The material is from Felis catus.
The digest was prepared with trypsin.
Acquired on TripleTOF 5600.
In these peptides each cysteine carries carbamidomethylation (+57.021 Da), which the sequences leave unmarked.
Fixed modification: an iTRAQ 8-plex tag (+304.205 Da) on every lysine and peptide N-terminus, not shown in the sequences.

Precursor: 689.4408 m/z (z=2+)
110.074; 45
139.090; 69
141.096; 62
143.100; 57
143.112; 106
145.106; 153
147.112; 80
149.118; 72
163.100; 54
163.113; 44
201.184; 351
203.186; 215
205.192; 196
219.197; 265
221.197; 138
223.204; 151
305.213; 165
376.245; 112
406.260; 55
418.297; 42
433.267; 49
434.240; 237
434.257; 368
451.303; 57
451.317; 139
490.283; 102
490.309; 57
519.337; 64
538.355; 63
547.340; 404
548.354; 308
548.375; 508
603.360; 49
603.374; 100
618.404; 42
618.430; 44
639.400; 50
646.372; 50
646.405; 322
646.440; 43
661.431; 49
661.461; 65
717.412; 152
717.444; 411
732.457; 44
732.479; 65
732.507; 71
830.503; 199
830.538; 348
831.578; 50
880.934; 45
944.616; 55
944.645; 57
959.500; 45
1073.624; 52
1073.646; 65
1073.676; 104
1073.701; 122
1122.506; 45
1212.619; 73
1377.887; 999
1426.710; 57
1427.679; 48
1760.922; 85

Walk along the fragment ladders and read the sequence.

The precursor is at m/z 689.4408, its charge is 2+, and its neutral mass is 1376.867 Da.

y ladder (C-terminus first), start = water + proton (19.018):
y1 451.317: +432.299 = K(+304.21)
y2 548.375: +97.058 = P
y3 661.461: +113.086 = L/I
y4 732.479: +71.018 = A
y6 944.645: +212.166 = maybe L/I + V; order not shown
From the end of the y ladder to the whole peptide (MH+): 433.23 = E with the terminal +304.21

b series, read from the N-terminus, beginning at a proton (1.007):
b1 434.257: +433.250 = E with the terminal +304.21
b2 547.340: +113.083 = L/I
b3 646.405: +99.065 = V
b4 717.444: +71.039 = A
b5 830.538: +113.094 = L/I
MH+ - H2O - last b ion: 529.33 = unidentified residues

Answer: the peptide is ELVALPK, with calculated mass 1376.885 Da. These steps cannot tell L from I.

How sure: high
Peak labels: {"precursor": 1377.887, "y2": 548.375, "b4": 717.444, "b2": 547.340, "b1": 434.257, "b5": 830.538, "b3": 646.405, "cleaved tag": 305.213, "y1": 451.317, "y4": 732.479, "y3": 661.461, "a2": 519.337, "y6": 944.645, "a1": 406.260, "a3": 618.404}